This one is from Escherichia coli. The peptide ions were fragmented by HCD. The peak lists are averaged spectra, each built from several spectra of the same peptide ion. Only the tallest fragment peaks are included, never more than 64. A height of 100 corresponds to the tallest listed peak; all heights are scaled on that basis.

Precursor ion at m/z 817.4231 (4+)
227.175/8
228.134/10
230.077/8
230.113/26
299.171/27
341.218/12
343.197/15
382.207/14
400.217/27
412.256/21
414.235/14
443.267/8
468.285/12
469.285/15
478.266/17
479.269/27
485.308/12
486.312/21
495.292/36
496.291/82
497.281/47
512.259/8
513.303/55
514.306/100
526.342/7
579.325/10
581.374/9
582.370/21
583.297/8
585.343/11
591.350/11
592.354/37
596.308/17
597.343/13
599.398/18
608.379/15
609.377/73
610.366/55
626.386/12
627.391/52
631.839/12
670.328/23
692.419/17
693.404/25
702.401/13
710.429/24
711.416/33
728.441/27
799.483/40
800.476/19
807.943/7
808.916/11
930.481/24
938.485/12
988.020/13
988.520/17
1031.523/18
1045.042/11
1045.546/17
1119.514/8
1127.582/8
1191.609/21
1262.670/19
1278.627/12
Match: TQLAIGKPAPLGAHYDGQGVNFTLFSAHAER
Confidence: 0.90
Elemental formula: C147H224N42O43
Intensity explained: 15%
Backbone bonds with an ion: 12 of 30
Source protein: Glycogen debranching enzyme (glgX, P15067)
Protein's organism: Escherichia coli
Order not shown by the fragments: T1-Q2, I5-G19, L24-F25, H28-A29, E30-R31
Peak identities:
b2: 230.113
y8: 930.481
y6: 670.328
y9: 1031.523
b29+++: 988.520
b21++ isotope: 1045.546
b3: 343.197
b4: 414.235
b20++: 988.020
b19++: 938.485
b21++: 1045.042
b16-NH3++: 808.916
y5: 583.297
y4: 512.259